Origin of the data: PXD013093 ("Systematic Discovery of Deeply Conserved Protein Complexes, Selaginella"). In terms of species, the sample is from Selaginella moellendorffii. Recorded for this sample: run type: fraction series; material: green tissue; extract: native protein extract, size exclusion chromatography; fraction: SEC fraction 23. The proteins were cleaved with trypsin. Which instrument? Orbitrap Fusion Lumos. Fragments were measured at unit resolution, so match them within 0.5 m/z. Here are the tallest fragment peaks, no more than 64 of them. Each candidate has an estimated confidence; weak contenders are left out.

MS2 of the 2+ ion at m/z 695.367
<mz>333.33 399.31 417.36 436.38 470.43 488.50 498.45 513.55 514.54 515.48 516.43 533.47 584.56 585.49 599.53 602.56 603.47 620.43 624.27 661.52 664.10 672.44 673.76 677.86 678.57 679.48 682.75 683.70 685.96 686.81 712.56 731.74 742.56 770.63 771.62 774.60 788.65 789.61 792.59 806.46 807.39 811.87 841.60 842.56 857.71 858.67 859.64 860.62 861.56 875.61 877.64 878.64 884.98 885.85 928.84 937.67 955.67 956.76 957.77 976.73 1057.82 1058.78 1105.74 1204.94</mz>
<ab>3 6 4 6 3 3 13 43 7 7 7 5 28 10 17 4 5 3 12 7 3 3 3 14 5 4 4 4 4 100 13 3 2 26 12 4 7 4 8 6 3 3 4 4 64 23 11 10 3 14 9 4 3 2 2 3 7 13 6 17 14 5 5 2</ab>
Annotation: 333.33 (b3), 417.36 (b4-NH3), 513.55 (y4), 514.54 (y4 13C), 515.48 (b5-H2O), 533.47 (b5), 584.56 (y5), 585.49 (y5 13C), 602.56 (b6-H2O), 603.47 (b6-NH3), 620.43 (b6), 686.81 (precursor-H2O++), 770.63 (y6), 771.62 (y6 13C), 788.65 (b7-H2O), 857.71 (y7), 858.67 (y7 13C), 877.64 (b8), 878.64 (b8 13C), 956.76 (y8), 1057.82 (y9), 1058.78 (y9 13C), 1204.94 (y10)
Candidates:
1. QGFTVSWAPQLR	0.99
Modified residues: none
Chemical formula: C64H96N18O17
Explained intensity: 61%